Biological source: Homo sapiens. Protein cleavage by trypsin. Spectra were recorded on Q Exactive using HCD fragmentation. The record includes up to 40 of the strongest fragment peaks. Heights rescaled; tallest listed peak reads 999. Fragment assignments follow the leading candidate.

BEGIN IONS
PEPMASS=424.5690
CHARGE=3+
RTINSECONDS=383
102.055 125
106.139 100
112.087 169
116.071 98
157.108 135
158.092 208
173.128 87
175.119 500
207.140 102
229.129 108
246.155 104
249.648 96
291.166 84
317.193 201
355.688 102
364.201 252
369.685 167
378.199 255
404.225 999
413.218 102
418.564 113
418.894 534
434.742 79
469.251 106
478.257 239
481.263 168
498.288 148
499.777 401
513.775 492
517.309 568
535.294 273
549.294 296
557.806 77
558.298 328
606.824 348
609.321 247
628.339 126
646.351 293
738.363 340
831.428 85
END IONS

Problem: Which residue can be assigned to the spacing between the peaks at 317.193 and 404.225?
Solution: For a gap of 87.032, the match is serine (S), with residue mass 87.032.

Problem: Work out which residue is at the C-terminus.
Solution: Residue: arginine (R).

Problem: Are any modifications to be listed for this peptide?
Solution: No, none.

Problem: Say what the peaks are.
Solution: y(1) at 175.119 | y(2) at 246.155 | y(3) at 317.193 | y(4) at 404.225 | y(5) at 517.309 | y(6) at 646.351 | y(8) at 831.428 | y(10)(2+) at 558.298 | b(2)(2+) at 157.108 | b(4) at 498.288 | b(4)(2+) at 249.648 | b(6)(2+) at 378.199 | b(7)(2+) at 434.742 | b(8)(2+) at 478.257 | b(9)(2+) at 513.775 | b(10)(2+) at 549.294 | y(1)-17 at 158.092 | y(2)-17 at 229.129 | y(6)-18 at 628.339 | b(4)-17 at 481.263 | b(5)-17 at 609.321 | b(6)-17 at 738.363 | b(6)-17(2+) at 369.685 | b(8)-18(2+) at 469.251 | p-18(3+) at 418.564 | p-17(3+) at 418.894 | imm. E at 102.055 | imm. R-17 at 112.087

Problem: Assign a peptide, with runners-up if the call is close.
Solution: RRQGQELSAAR (99%)

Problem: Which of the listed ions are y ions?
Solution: y1, y2, y3, y4, y5, y6, y8 and y10.

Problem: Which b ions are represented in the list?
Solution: b2, b4, b6, b7, b8, b9 and b10.

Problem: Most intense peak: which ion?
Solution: That peak, m/z 404.225, is y(4): the last 4 residues (SAAR), charge 1+.

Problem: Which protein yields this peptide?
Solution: UBX domain-containing protein 1 (UBXN1, Q04323), residues 125 to 135.